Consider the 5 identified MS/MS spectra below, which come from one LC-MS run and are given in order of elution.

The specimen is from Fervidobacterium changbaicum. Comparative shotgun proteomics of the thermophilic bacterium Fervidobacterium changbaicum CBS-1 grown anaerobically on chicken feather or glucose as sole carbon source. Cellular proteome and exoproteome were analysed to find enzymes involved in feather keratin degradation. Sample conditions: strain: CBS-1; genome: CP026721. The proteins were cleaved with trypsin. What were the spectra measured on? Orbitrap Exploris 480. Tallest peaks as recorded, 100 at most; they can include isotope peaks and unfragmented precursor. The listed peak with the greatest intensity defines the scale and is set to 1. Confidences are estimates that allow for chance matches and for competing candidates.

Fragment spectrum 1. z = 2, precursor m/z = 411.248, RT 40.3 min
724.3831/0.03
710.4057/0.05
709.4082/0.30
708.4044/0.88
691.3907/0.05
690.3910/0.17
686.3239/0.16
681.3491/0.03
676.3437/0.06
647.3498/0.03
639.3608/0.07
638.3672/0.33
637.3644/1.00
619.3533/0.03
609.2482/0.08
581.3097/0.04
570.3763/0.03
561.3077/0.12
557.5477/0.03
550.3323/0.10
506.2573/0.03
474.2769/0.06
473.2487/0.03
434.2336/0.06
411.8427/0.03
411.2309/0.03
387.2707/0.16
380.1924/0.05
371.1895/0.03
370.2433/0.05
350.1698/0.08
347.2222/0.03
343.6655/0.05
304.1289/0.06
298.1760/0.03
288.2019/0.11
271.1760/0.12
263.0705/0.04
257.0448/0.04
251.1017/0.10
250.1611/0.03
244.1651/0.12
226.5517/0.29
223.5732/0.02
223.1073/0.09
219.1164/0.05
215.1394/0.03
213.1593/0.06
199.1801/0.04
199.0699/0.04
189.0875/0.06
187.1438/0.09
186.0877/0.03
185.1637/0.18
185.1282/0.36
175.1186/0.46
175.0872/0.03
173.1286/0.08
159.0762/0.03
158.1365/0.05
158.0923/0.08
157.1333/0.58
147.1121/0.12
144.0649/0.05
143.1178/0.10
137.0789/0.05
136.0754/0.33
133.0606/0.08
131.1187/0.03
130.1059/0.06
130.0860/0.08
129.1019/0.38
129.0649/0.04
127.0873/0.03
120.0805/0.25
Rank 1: IASYVLR
ID confidence: 99%
Calculated mass: 820.4807 Da | Intensity explained: 64% | Bond coverage: 6 of 6 | Stretches of unproven order: none
Ion assignments:
  637.3644 y5
  708.4044 y6
  157.1333 a2
  175.1186 y1
  185.1282 b2
  638.3672 y5 13C
  136.0754 Imm-Y
  709.4082 y6 13C
  185.1637 int. VL-28
  690.3910 y6-18
  387.2707 y3
  271.1760 y2-17
  244.1651 a3
  288.2019 y2
  550.3323 y4
  251.1017 int. SY
  223.1073 int. SY-28
  158.0923 y1-17
  350.1698 int. SYV
  213.1593 int. VL
  370.2433 y3-17
  691.3907 y6-18 13C
  137.0789 Imm-Y 13C
  158.1365 a2 13C
  710.4057 y6 13C2
  619.3533 y5-18
  159.0762 int. AS

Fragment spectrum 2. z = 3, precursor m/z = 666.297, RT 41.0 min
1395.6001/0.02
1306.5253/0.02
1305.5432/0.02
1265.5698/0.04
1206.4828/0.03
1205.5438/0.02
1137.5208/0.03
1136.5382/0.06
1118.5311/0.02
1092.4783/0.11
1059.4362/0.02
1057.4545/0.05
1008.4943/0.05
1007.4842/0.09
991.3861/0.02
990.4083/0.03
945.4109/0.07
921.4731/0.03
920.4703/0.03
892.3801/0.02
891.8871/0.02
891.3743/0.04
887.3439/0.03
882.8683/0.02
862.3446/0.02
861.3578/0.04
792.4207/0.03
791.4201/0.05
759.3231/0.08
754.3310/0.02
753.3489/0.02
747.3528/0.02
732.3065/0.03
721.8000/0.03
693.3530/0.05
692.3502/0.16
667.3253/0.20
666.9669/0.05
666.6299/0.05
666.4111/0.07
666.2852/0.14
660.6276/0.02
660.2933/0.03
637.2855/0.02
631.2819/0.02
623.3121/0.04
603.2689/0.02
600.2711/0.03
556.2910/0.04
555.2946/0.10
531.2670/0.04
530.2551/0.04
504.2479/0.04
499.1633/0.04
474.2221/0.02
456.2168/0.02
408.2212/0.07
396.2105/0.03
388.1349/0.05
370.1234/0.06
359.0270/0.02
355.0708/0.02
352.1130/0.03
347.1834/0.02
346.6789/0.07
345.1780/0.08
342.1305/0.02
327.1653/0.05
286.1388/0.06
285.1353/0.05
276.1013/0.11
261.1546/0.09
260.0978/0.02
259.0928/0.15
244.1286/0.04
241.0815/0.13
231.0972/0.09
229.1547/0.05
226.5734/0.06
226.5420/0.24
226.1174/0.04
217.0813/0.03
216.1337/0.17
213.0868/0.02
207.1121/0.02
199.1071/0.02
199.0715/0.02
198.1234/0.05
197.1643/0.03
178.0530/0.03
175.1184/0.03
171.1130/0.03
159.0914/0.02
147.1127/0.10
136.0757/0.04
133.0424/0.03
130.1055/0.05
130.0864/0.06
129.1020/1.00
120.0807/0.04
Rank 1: SKEEEEEESEVHFFNK
ID confidence: 99%
Calculated mass: 1995.8698 Da | Intensity explained: 54% | Bond coverage: 15 of 15 | Stretches of unproven order: none
Ion assignments:
  129.1020 y1-18
  216.1337 b2
  692.3502 y5
  555.2946 y4
  147.1127 y1
  261.1546 y2
  1007.4842 y8
  345.1780 b3
  408.2212 y3
  346.6789 y5^2
  130.0864 y1-17
  1136.5382 y9
  370.1234 int. EEE-18
  1008.4943 y8 13C
  791.4201 y6
  388.1349 int. EEE
  693.3530 y5 13C
  130.1055 y1-18 13C
  198.1234 b2-18
  327.1653 b3-18
  861.3578 b7
  504.2479 y8^2
  1265.5698 y10
  120.0807 Imm-F
  891.3743 y14^2
  244.1286 y2-17
  732.3065 b6
  396.2105 y6^2
  792.4207 y6 13C
  660.2933 precursor-18^3
  721.8000 b12^2
  990.4083 b8
  921.4731 y7 13C
  1206.4828 b10
  920.4703 y7
  1118.5311 y9-18
  474.2221 b4
  603.2689 b5
  347.1834 y5^2 13C
  1305.5432 b11
  456.2168 b4-18
  660.6276 precursor-18^3 13C
  882.8683 y14-17^2
  637.2855 y15^3
  199.1071 b2-17

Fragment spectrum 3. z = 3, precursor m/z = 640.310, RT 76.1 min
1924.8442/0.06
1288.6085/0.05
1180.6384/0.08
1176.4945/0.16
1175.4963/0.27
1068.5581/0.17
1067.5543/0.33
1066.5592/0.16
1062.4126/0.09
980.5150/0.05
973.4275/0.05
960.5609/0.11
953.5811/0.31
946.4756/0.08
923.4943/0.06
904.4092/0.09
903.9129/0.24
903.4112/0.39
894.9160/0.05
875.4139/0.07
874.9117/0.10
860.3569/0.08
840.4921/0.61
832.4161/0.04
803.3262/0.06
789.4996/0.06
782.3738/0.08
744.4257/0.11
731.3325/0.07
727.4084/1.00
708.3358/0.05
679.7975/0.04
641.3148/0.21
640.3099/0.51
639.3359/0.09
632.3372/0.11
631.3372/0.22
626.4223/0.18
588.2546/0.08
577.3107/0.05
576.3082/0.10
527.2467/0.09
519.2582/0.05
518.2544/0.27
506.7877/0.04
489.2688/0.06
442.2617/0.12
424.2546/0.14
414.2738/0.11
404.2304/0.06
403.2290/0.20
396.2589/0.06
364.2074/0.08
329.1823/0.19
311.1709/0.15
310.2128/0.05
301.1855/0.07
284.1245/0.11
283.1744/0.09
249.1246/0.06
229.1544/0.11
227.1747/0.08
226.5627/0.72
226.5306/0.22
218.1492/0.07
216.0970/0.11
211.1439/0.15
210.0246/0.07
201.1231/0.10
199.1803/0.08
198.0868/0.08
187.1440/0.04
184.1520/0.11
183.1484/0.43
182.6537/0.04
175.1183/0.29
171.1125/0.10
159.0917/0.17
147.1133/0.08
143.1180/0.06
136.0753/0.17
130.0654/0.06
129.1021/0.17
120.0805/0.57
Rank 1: IGWTRDEDSDLLDLDR
ID confidence: 99%
Calculated mass: 1917.9068 Da | Intensity explained: 38% | Bond coverage: 9 of 15 | Stretches of unproven order: W3-T4, R5-D8, S9-D10, L14-D15
Ion assignments:
  727.4084 y6-17
  640.3099 precursor^3
  903.4112 y15^2
  175.1183 y1
  518.2544 y4
  1175.4963 b10
  903.9129 y15^2 13C
  631.3372 y5
  403.2290 y3
  159.0917 Imm-W
  1176.4945 b10 13C
  744.4257 y6
  632.3372 y5 13C
  874.9117 y14^2
  171.1125 b2
  904.4092 y15^2 13C2
  946.4756 y8
  588.2546 b10^2
  364.2074 y6-17^2
  875.4139 y14^2 13C
  731.3325 y12^2
  143.1180 a2
  404.2304 y3 13C
  519.2582 y4 13C
  973.4275 b8
  894.9160 y15-17^2

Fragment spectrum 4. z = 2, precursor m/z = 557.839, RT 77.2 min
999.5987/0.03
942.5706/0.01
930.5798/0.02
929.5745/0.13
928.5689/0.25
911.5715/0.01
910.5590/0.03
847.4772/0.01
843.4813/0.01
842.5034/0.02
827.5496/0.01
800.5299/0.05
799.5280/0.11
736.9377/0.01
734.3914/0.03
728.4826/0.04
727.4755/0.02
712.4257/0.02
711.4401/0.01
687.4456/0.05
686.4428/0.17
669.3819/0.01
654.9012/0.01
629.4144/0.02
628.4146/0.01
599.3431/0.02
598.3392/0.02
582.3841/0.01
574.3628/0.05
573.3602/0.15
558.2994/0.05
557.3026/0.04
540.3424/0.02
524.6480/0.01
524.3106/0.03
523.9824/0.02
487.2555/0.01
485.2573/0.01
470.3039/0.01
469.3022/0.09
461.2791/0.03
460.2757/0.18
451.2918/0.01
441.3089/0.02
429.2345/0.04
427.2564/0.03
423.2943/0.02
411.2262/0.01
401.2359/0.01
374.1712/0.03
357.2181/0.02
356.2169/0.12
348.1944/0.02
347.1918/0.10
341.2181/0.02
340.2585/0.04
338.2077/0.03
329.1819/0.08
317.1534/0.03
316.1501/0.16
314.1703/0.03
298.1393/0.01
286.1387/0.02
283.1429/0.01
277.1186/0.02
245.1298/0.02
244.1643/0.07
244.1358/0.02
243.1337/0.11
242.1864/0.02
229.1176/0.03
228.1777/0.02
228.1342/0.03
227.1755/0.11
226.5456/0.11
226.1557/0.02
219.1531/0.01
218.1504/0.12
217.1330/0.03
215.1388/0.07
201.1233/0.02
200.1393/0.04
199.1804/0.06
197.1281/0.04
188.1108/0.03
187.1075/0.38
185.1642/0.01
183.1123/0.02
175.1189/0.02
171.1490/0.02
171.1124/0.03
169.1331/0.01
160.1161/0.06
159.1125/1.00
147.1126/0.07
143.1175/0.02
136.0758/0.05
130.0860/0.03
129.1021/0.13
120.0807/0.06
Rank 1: SVELLIIEAK
ID confidence: 99%
Calculated mass: 1113.6645 Da | Intensity explained: 78% | Bond coverage: 8 of 9 | Stretches of unproven order: S1-V2
Ion assignments:
  159.1125 a2
  187.1075 b2
  928.5689 y8
  460.2757 y4
  686.4428 y6
  316.1501 b3
  573.3602 y5
  129.1021 y1-18
  929.5745 y8 13C
  356.2169 int. ELL
  218.1504 y2
  227.1755 int. LL
  799.5280 y7
  243.1337 int. EL
  347.1918 y3
  469.3022 int. ELLI
  329.1819 y3-18
  215.1388 int. EL-28
  147.1126 y1
  199.1804 int. LL-28
  160.1161 a2 13C
  800.5299 y7 13C
  687.4456 y6 13C
  574.3628 y5 13C
  340.2585 int. LLI
  200.1393 y2-18
  429.2345 b4
  461.2791 y4 13C
  188.1108 b2 13C
  130.0860 y1-17
  910.5590 y8-18
  427.2564 int. IIEA
  338.2077 int. ELL-18
  314.1703 int. IEA
  229.1176 int. VE
  317.1534 b3 13C
  524.3106 b5-18
  930.5798 y8 13C2
  201.1233 y2-17
  357.2181 int. ELL 13C
  228.1777 int. LL 13C
  348.1944 y3 13C
  244.1358 int. EL 13C
  411.2262 b4-18
  470.3039 int. ELLI 13C
  219.1531 y2 13C
  298.1393 b3-18
  401.2359 a4

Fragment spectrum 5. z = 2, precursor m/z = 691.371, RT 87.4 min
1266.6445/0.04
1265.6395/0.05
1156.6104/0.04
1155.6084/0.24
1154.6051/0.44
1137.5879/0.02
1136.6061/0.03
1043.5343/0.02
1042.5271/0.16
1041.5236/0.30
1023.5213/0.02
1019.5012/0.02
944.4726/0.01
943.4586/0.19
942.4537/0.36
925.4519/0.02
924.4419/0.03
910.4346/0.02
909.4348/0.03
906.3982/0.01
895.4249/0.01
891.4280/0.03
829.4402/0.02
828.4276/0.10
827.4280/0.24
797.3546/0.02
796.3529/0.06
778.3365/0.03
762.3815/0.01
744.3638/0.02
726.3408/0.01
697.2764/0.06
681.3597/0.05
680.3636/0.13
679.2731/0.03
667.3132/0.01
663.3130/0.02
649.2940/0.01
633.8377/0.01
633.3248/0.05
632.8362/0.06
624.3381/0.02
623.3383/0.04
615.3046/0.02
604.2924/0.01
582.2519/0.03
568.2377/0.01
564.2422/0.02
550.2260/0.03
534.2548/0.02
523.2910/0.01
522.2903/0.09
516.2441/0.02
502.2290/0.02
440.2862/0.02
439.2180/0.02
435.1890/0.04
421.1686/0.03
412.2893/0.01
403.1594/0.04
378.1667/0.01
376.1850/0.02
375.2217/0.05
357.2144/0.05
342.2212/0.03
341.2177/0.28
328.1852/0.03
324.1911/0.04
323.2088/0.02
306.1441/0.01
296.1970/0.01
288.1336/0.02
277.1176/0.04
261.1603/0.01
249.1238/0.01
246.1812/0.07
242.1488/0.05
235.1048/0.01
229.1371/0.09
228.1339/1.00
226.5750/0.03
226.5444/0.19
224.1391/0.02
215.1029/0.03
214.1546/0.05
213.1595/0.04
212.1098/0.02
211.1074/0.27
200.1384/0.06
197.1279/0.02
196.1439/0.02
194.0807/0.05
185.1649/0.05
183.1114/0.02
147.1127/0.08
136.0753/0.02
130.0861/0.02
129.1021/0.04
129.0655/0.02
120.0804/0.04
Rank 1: VQLVDFGTFEVK
ID confidence: 99%
Calculated mass: 1380.7289 Da | Intensity explained: 82% | Bond coverage: 10 of 11 | Stretches of unproven order: V1-Q2
Ion assignments:
  228.1339 b2
  1154.6051 y10
  942.4537 y8
  1041.5236 y9
  341.2177 b3
  211.1074 b2-17
  1155.6084 y10 13C
  827.4280 y7
  943.4586 y8 13C
  1042.5271 y9 13C
  680.3636 y6
  828.4276 y7 13C
  522.2903 y4
  229.1371 b2 13C
  147.1127 y1
  246.1812 y2
  200.1384 a2
  632.8362 y11-18^2
  242.1488 int. QL
  375.2217 y3
  214.1546 int. QL-28
  185.1649 int. LV-28
  357.2144 y3-18
  1265.6395 y11-17
  633.3248 y11-17^2
  277.1176 int. FE
  324.1911 b3-17
  120.0804 Imm-F
  1156.6104 y10 13C2
  435.1890 int. GTFE
  623.3383 y5
  129.1021 y1-18
  1266.6445 y11-17 13C
  213.1595 int. LV
  924.4419 y8-18
  421.1686 int. DFGT
  1136.6061 y10-18
  328.1852 int. LVD
  342.2212 b3 13C
  215.1029 int. VD
  130.0861 y1-17
  212.1098 b2-17 13C
  288.1336 int. FGT-18
  1043.5343 y9 13C2
  1023.5213 y9-18
  925.4519 y8-18 13C
  323.2088 b3-18
  440.2862 b4
  376.1850 int. FEV
  624.3381 y5 13C
  1137.5879 y10-17
  306.1441 int. FGT
  523.2910 y4 13C
  378.1667 int. TFE
  249.1238 int. TF
  412.2893 a4